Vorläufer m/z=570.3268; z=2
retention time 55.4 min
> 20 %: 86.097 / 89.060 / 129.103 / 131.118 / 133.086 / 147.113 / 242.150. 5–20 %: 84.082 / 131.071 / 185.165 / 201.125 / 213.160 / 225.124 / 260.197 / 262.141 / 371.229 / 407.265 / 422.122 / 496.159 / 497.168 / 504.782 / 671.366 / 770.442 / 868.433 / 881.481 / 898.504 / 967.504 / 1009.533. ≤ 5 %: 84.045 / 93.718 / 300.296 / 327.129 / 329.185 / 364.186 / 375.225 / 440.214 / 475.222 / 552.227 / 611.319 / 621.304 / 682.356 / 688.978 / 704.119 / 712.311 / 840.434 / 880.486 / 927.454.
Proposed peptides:
- LQQSIYFIK: 99%
Elemental formula: C55H86N12O14 | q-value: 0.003 | Source protein: Uncharacterized protein (PF3D7_1013300, Q8IJR2) | Organism: Plasmodium falciparum | Observed mass: 1138.639 Da | Order not fixed by the main ion series: L1-Q2, S4-Y6
Peak identities:
86.097 Imm-L/I
147.113 y1
129.103 y1-H2O
242.150 b2
898.504 y7
225.124 b2-NH3
770.442 y6
881.481 y7-NH3
201.125 internal SI
84.082 Imm-K-NH3
407.265 y3
260.197 y2
504.782 y8-H2O++
1009.533 y8-NH3
84.045 Imm-Q-NH3
880.486 y7-H2O
329.185 internal QSI
364.186 internal SIY
440.214 b4-NH3

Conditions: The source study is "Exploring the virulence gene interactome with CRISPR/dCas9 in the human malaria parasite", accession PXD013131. Sample from Plasmodium falciparum 3D7. Experimental condition: strain: 3D7. Peptides were generated by digestion with trypsin. Fragmentation was carried out by HCD, with Q Exactive HF-X as the instrument.